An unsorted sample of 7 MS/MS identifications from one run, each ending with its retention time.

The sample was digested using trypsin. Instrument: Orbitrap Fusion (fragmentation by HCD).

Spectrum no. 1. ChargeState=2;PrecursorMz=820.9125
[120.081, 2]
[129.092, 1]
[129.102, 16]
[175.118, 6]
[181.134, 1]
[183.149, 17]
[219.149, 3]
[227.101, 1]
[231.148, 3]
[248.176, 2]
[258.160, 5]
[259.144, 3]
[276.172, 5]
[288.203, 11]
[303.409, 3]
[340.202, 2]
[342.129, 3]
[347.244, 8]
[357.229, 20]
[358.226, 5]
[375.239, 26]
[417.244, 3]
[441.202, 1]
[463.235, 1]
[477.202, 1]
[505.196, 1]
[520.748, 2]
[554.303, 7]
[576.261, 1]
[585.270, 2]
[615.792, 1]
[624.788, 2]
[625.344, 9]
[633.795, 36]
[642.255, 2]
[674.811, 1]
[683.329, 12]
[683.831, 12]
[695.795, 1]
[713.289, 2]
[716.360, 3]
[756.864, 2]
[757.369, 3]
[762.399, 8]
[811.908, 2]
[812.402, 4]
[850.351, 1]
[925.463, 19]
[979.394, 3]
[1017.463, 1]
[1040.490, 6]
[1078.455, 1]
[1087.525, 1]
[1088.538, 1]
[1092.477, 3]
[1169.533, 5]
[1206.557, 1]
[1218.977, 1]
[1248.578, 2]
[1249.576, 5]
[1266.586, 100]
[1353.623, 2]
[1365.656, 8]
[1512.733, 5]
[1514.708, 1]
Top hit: KFVPEDYHAHEIR
Estimated confidence: almost certain
Annotated peaks: 120.081: F immonium | 175.118: y1 | 227.101: internal-PE | 248.176: a2 | 258.160: b2-H2O | 259.144: b2-NH3 | 276.172: b2 | 288.203: y2 | 342.129: internal-PED | 347.244: a3 | 357.229: b3-H2O | 375.239: b3 | 417.244: y3 | 463.235: y7^2+ | 505.196: internal-PEDY | 520.748: y8^2+ | 554.303: y4 | 576.261: y9-H2O^2+ | 585.270: y9^2+ | 624.788: y10-H2O^2+ | 625.344: y5 | 633.795: y10^2+ | 642.255: internal-PEDYH | 674.811: y11-NH3^2+ | 683.329: y11^2+ | 683.831: y11^2+ 13C | 713.289: internal-PEDYHA | 716.360: b6 | 756.864: y12^2+ | 757.369: y12^2+ 13C | 762.399: y6 | 811.908: precursor-H2O^2+ | 812.402: precursor-NH3^2+ | 925.463: y7 | 1040.490: y8 | 1087.525: b9 | 1169.533: y9 | 1206.557: b10-H2O | 1248.578: y10-H2O | 1266.586: y10 | 1353.623: b11 | 1365.656: y11 | 1512.733: y12
Eluted at 33.8 min

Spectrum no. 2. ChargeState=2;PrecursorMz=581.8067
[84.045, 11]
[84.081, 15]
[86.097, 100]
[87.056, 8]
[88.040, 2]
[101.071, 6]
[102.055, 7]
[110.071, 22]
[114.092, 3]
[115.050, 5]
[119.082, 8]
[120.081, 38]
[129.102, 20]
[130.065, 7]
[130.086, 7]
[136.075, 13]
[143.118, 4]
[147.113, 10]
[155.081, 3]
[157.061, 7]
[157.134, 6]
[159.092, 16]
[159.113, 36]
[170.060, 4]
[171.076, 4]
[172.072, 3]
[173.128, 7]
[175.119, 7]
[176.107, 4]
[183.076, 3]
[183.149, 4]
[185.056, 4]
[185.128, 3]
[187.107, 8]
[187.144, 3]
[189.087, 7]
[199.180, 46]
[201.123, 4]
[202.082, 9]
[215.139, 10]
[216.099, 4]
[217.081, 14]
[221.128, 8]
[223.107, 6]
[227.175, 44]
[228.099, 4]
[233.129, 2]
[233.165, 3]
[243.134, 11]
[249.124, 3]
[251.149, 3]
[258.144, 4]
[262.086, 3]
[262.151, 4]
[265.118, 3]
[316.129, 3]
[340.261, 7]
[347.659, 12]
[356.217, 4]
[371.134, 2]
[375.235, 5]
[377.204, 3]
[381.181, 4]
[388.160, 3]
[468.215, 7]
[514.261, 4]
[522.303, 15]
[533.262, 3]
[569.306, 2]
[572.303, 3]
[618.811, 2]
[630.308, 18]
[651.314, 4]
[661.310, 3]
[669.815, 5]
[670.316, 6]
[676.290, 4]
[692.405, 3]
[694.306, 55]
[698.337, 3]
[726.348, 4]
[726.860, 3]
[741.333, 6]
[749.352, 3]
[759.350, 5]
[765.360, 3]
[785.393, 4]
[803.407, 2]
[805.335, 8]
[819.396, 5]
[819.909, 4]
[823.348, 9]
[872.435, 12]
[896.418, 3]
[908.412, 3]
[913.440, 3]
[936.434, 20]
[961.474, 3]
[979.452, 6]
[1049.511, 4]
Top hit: ILLEPESM[+15.9949]SK
Estimated confidence: almost certain
Annotated peaks: 84.045: E-H2O immonium | 84.081: K-NH3 immonium | 86.097: L/I immonium | 102.055: E immonium | 129.102: y1-H2O | 130.086: y1-NH3 | 147.113: y1 | 199.180: a2 | 227.175: b2 | 340.261: b3 | 347.659: y6^2+ | 356.217: internal-LLE | 381.181: y3 | 468.215: y4 | 630.308: y6-CH4SO | 676.290: y6-H2O | 694.306: y6 | 759.350: y7-CH4SO | 805.335: y7-H2O | 823.348: y7 | 872.435: y8-CH4SO | 936.434: y8 | 1049.511: y9
Eluted at 37.7 min

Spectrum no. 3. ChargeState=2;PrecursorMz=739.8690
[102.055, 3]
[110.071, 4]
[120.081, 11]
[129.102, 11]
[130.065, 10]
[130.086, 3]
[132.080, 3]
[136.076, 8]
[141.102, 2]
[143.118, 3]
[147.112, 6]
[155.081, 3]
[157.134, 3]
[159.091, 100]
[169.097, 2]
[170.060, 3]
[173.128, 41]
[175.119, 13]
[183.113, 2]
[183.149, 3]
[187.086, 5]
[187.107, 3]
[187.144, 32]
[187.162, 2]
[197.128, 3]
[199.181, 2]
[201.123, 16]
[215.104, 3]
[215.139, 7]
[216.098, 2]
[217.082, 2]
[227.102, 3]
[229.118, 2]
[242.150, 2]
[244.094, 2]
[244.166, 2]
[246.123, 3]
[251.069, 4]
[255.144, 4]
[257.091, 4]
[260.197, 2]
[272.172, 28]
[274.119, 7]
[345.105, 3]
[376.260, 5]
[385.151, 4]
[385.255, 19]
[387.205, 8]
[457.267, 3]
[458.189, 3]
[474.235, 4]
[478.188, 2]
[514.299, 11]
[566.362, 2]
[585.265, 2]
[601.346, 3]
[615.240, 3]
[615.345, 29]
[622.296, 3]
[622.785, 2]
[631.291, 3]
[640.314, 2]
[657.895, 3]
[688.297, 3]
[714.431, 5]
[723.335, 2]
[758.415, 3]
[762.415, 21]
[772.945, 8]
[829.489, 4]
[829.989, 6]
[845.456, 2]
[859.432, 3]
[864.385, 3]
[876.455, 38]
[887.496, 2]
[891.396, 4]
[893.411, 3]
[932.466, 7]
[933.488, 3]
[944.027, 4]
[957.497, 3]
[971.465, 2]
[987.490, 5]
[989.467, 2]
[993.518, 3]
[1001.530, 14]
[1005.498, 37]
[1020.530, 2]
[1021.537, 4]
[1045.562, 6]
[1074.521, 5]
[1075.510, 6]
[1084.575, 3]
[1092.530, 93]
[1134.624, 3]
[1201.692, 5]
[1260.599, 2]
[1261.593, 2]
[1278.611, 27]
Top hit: SLWSENFTELPR
Estimated confidence: almost certain
Annotated peaks: 102.055: E immonium | 120.081: F immonium | 159.091: W immonium | 173.128: a2 | 175.119: y1 | 183.113: b2-H2O | 201.123: b2 | 216.098: internal-EN-CO | 217.082: internal-SE | 244.094: internal-EN | 246.123: internal-WS-CO | 255.144: y2-NH3 | 272.172: y2 | 274.119: internal-WS | 385.255: y3 | 387.205: b3 | 474.235: b4 | 514.299: y4 | 585.265: b5-H2O | 615.345: y5 | 631.291: y10-NH3^2+ | 762.415: y6 | 859.432: y7-NH3 | 864.385: b7 | 876.455: y7 | 987.490: y8-H2O | 1005.498: y8 | 1074.521: y9-H2O | 1075.510: y9-NH3 | 1092.530: y9 | 1260.599: y10-H2O | 1261.593: y10-NH3 | 1278.611: y10
Eluted at 43.8 min

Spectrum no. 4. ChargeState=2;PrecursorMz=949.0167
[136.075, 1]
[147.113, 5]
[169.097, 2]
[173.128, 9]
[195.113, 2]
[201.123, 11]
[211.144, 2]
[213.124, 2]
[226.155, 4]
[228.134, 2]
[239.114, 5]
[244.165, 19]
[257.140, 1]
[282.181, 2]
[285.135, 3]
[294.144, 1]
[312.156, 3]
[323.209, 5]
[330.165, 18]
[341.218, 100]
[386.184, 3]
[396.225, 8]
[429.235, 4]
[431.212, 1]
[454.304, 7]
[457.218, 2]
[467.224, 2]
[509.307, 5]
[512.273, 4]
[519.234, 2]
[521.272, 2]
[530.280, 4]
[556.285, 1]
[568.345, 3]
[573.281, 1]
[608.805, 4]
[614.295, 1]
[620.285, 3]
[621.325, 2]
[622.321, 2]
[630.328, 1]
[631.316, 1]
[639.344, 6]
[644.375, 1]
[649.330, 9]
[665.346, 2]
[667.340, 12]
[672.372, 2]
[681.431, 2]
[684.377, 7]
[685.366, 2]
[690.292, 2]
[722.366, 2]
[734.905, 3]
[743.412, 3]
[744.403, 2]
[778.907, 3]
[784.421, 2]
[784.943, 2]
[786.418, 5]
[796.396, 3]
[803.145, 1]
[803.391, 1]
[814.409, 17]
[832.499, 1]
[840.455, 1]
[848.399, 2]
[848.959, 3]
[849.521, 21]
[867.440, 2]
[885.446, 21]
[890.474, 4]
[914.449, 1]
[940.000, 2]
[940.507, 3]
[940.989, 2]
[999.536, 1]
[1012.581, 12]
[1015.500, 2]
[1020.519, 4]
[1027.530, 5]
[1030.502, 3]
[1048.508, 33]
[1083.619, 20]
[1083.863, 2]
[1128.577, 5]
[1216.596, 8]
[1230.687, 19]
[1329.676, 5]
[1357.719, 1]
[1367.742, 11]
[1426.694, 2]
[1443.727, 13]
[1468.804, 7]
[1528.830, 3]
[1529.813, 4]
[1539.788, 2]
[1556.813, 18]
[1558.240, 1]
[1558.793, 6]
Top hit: SIEVTHFAYPALNLPPK
Estimated confidence: almost certain
Annotated peaks: 136.075: Y immonium | 147.113: y1 | 169.097: internal-PA | 173.128: a2 | 195.113: internal-PP | 201.123: b2 | 211.144: internal-LP | 226.155: y2-H2O | 228.134: internal-LN | 239.114: internal-TH | 244.165: y2 | 257.140: internal-HF-CO | 282.181: internal-PAL | 285.135: internal-HF | 312.156: b3-H2O | 323.209: y3-H2O | 330.165: b3 | 341.218: y3 | 386.184: internal-THF | 396.225: internal-PALN | 429.235: b4 | 454.304: y4 | 457.218: internal-THFA | 467.224: internal-EVTH | 509.307: internal-PALNL | 512.273: b5-H2O | 519.234: internal-HFAY | 530.280: b5 | 568.345: y5 | 573.281: b10^2+ | 608.805: b11^2+ | 639.344: a6 | 649.330: b6-H2O | 665.346: b12^2+ | 667.340: b6 | 681.431: y6 | 684.377: y12^2+ | 722.366: b13^2+ | 734.905: y13^2+ | 778.907: b14^2+ | 786.418: a7 | 796.396: b7-H2O | 814.409: b7 | 832.499: y8-NH3 | 848.959: y15^2+ | 849.521: y8 | 867.440: b8-H2O | 885.446: b8 | 940.000: precursor-H2O^2+ | 940.507: precursor-NH3^2+ | 1012.581: y9 | 1020.519: a9 | 1030.502: b9-H2O | 1048.508: b9 | 1083.619: y10 | 1216.596: b11 | 1230.687: y11 | 1329.676: b12 | 1367.742: y12 | 1426.694: b13-NH3 | 1443.727: b13 | 1468.804: y13 | 1539.788: b14-NH3 | 1556.813: b14
Eluted at 42.6 min

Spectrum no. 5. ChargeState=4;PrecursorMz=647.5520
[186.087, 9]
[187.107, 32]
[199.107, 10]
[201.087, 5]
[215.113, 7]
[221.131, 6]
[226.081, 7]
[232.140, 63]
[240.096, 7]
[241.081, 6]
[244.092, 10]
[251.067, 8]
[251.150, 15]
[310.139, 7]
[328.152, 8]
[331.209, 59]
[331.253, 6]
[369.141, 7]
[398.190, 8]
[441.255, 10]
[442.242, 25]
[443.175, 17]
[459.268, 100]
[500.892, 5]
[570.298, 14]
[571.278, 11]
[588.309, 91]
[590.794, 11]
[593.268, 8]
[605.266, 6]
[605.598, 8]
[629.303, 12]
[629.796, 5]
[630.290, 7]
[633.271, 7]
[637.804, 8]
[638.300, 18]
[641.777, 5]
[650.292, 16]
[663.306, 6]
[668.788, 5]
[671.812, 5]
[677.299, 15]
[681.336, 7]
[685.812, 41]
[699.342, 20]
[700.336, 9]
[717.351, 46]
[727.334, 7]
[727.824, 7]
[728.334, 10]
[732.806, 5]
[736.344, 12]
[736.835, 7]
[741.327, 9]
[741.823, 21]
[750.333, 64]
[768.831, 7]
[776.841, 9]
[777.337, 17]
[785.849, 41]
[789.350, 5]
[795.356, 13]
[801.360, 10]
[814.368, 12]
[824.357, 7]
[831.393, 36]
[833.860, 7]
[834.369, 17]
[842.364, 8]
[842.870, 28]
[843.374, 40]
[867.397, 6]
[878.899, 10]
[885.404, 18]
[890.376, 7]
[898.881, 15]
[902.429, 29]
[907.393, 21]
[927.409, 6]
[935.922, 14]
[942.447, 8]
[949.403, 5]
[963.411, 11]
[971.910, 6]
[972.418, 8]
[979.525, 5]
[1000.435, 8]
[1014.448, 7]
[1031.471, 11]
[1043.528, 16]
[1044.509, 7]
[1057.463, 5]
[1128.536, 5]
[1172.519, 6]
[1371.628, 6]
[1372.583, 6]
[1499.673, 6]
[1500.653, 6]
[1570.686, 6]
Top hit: SVPTEDKKQDQDNAEANEEQVGR
Estimated confidence: almost certain
Annotated peaks: 186.087: internal-NA | 187.107: b2 | 199.107: internal-PT | 201.087: internal-AE | 215.113: y2-NH3 | 232.140: y2 | 244.092: internal-QD | 310.139: internal-PTE-H2O | 328.152: internal-PTE | 331.209: y3 | 441.255: y4-H2O | 442.242: y4-NH3 | 443.175: internal-PTED | 459.268: y4 | 570.298: y5-H2O | 571.278: y5-NH3 | 588.309: y5 | 699.342: y6-H2O | 717.351: y6 | 814.368: y7-NH3 | 831.393: y7 | 834.369: b15-H2O^2+ | 843.374: b15^2+ | 878.899: b16^2+ | 885.404: y8-NH3 | 902.429: y8 | 907.393: y16-NH3^2+ | 927.409: b17-NH3^2+ | 935.922: b17^2+ | 1000.435: b18^2+ | 1014.448: y9-NH3 | 1031.471: y9 | 1371.628: b12
Eluted at 31.9 min

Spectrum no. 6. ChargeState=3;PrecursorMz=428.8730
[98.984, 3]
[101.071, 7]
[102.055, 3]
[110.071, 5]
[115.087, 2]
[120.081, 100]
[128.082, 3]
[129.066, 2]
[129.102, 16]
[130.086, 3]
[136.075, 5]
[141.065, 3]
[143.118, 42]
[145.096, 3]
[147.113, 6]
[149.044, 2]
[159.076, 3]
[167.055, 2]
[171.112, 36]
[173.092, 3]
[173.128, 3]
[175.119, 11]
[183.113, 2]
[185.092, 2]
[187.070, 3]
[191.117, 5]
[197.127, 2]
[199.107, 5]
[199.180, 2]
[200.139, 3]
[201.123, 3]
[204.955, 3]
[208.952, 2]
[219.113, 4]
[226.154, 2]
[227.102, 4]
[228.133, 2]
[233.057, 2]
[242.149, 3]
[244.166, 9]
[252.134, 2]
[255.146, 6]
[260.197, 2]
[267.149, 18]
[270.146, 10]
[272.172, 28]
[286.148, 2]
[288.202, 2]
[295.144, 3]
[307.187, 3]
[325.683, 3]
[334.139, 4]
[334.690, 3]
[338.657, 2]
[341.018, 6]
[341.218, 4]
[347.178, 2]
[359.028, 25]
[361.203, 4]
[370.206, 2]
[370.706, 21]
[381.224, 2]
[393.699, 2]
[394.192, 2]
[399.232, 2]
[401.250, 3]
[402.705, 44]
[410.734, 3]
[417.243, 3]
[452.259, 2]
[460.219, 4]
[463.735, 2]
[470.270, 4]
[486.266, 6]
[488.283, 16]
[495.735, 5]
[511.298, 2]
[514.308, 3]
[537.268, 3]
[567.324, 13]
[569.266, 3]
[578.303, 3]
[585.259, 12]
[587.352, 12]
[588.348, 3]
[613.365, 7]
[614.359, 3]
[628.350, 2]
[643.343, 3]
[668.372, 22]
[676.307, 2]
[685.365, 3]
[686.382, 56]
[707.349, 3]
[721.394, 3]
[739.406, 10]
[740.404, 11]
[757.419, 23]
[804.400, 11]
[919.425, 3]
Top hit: FFADPEM[+15.9949]QRK
Estimated confidence: almost certain
Annotated peaks: 101.071: Q immonium | 102.055: E immonium | 120.081: F immonium | 129.102: y1-H2O | 130.086: y1-NH3 | 147.113: y1 | 267.149: a2 | 295.144: b2 | 334.139: internal-FAD | 370.706: y6-CH4SO^2+ | 393.699: y6-H2O^2+ | 394.192: y6-NH3^2+ | 402.705: y6^2+ | 460.219: y7^2+ | 463.735: y8-CH4SO^2+ | 495.735: y8^2+ | 514.308: y4-CH4SO | 537.268: y9-CH4SO^2+ | 569.266: y9^2+ | 578.303: y4 | 707.349: y5 | 740.404: y6-CH4SO | 804.400: y6 | 919.425: y7
Eluted at 35.1 min

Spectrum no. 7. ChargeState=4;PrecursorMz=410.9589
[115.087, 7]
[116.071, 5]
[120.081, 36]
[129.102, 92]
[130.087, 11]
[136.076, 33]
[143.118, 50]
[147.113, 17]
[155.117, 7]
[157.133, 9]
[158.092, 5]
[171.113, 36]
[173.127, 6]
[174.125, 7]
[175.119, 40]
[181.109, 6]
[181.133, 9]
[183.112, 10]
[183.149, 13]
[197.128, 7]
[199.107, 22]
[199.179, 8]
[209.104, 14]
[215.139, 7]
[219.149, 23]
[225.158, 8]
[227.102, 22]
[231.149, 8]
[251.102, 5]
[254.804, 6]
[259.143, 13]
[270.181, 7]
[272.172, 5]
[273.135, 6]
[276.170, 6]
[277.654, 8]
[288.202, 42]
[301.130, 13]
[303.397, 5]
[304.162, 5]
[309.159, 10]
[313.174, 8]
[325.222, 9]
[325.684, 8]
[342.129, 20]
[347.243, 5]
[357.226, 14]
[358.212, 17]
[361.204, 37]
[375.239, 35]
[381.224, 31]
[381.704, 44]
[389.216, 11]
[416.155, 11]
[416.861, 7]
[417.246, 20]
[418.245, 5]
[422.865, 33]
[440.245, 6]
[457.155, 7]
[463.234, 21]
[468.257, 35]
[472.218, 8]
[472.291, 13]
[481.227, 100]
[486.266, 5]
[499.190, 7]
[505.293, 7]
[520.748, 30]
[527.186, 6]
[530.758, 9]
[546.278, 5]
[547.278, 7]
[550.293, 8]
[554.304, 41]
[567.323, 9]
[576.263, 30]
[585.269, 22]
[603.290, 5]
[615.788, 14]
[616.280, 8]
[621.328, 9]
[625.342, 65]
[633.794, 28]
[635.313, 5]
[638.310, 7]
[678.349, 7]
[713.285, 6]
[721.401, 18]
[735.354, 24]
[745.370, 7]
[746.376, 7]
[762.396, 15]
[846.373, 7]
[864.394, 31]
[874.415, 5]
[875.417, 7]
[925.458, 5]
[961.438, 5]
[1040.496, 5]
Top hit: KFVPEDYHAHEIR
Estimated confidence: almost certain
Annotated peaks: 120.081: F immonium | 136.076: Y immonium | 158.092: y1-NH3 | 175.119: y1 | 181.109: internal-HA-CO | 197.128: internal-VP | 199.107: internal-PE-CO | 209.104: internal-HA | 227.102: internal-PE | 254.804: y6^3+ | 259.143: b2-NH3 | 273.135: internal-YH-CO | 276.170: b2 | 277.654: y4^2+ | 288.202: y2 | 301.130: internal-YH | 309.159: y7^3+ | 313.174: y5^2+ | 342.129: internal-PED | 347.243: a3 | 357.226: b3-H2O | 358.212: b3-NH3 | 375.239: b3 | 381.704: y6^2+ | 416.155: internal-DYH | 417.246: y3 | 422.865: y10^3+ | 463.234: y7^2+ | 472.291: b4 | 520.748: y8^2+ | 554.304: y4 | 576.263: y9-H2O^2+ | 585.269: y9^2+ | 625.342: y5 | 633.794: y10^2+ | 713.285: internal-PEDYHA | 745.370: y6-NH3 | 762.396: y6 | 925.458: y7 | 1040.496: y8
Eluted at 33.8 min